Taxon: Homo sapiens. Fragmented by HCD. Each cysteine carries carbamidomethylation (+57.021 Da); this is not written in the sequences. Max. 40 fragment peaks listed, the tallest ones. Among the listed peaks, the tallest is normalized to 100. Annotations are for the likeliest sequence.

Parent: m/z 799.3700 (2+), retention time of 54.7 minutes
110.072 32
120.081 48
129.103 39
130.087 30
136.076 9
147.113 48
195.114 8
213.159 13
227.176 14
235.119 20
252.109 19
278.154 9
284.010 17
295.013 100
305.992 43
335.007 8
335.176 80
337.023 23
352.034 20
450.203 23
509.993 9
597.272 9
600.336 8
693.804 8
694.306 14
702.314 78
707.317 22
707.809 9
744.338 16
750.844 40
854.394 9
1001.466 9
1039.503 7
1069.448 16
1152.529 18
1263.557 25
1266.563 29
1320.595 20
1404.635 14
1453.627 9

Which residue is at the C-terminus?
The residue is lysine (K).

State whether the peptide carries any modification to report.
None to report.

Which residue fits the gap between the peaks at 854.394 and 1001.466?
Peak-to-peak difference 147.072; matches phenylalanine (F), residue mass 147.068.

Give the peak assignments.
y3 = 335.176, y11^2 = 702.314, y1 = 147.113, immonium F = 120.081, y12^2 = 750.844, y1-H2O = 129.103, immonium H = 110.072, y1-NH3 = 130.087, y10 = 1266.563, b10 = 1263.557, y4 = 450.203, int PH = 235.119, b11 = 1320.595, int HN = 252.109, y9 = 1152.529, y6 = 744.338, y5 = 597.272, y2 = 278.154, b7 = 854.394, b8 = 1001.466, b2 = 195.114, y11-NH3^2 = 693.804

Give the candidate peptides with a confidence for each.
PPHNNFFFFDGMK
Estimated confidence: firm, 99%

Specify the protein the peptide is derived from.
SUMO-activating enzyme subunit 1 (SAE1, Q9UBE0), residues 323 to 335.